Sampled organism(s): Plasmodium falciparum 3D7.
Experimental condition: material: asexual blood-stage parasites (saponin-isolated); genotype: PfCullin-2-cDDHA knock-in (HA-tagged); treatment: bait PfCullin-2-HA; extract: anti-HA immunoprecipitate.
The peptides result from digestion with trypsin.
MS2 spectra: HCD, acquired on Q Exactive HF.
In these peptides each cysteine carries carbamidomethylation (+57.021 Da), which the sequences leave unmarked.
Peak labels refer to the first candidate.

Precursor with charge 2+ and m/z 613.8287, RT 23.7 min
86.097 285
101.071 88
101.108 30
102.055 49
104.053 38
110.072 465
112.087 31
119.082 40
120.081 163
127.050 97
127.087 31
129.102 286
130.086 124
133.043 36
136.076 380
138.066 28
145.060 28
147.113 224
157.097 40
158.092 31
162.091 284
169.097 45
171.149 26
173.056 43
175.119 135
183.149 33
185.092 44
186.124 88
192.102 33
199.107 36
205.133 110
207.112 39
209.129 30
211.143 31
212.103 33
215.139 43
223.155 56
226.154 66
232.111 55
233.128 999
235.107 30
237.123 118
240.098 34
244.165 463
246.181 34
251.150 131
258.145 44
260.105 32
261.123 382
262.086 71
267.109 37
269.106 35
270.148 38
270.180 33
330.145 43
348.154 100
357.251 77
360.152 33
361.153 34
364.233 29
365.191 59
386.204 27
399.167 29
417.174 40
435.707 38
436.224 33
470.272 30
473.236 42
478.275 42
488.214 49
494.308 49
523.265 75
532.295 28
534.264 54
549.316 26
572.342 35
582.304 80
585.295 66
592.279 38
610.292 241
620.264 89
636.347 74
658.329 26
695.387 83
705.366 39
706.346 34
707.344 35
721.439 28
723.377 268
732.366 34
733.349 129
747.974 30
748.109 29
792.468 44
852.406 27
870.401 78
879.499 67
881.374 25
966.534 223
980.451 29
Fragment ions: 147.113 y1, 244.165 y2, 357.251 y3, 494.308 y4, 721.439 y6, 792.468 y7, 879.499 y8, 966.534 y9, 261.123 b2, 348.154 b3, 620.264 b6, 733.349 b7, 870.401 b8, 435.707 b8^2+, 129.102 y1-H2O, 130.086 y1-NH3, 226.154 y2-H2O, 330.145 b3-H2O, 417.174 b4-H2O, 488.214 b5-H2O, 852.406 b8-H2O, 162.091 a1, 233.128 a2, 183.149 internal LP-CO, 211.143 internal LP, 223.155 internal LH-CO, 251.150 internal LH, 360.152 internal SSAN, 364.233 internal LHL, 365.191 internal NLH, 386.204 internal SANL, 478.275 internal NLHL, 86.097 immonium L/I, 101.108 immonium K, 110.072 immonium H, 136.076 immonium Y
Suggested sequence: [+26.0157]-YASSANLHLPK [80%]